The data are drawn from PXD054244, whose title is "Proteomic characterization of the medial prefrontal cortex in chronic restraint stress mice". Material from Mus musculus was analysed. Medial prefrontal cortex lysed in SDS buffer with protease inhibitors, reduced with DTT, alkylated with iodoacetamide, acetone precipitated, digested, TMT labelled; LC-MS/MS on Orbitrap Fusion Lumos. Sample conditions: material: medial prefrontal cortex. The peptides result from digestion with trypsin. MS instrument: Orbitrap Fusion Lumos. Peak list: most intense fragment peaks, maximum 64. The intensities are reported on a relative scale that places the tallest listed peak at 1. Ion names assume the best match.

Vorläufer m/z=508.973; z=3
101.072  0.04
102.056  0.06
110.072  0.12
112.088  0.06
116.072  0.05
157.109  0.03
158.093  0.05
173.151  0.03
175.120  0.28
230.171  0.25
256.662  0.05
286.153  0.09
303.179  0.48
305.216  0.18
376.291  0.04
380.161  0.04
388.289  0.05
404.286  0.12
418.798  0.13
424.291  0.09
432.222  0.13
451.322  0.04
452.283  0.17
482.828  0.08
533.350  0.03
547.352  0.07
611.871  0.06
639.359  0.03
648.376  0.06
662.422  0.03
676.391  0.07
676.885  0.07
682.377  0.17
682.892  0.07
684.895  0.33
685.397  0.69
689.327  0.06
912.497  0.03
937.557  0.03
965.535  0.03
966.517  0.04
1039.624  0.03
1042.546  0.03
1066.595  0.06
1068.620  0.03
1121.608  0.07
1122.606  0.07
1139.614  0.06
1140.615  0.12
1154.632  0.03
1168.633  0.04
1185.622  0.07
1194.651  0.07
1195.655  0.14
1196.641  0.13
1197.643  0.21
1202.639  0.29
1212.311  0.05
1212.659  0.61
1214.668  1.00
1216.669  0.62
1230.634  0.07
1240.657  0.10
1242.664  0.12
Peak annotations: y1 +R at 175.120, y2 +Q at 303.179, y3 +E at 432.222, y5 +QE at 689.327, b1 +[TMTpro]-V at 404.286, b2^2 +K[TMTpro] at 418.798, b3^2 +Q at 482.828, b4^2 +E at 547.352, b5^2 +E at 611.871, y1-H2O at 157.109, y1-NH3 at 158.093, y2-NH3 at 286.153, a1 at 376.291, immonium Q at 101.072, immonium E at 102.056, immonium R-NH3 at 112.088, tag ion at 305.216
Candidate: [TMTpro]-VK[TMTpro]QEEQR, 0.99
Modifications: a TMTpro tag on the N-terminus and a TMTpro tag on K2
Elemental formula: C53[13C]14H115N15[15N]4O20
Backbone bonds with an ion: 6 of 6
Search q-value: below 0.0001
Protein: Transforming acidic coiled-coil-containing protein 1 (Tacc1, Q6Y685)
Position in protein: 692-698
Measured neutral mass: 1523.897 Da
Order not shown by the fragments: none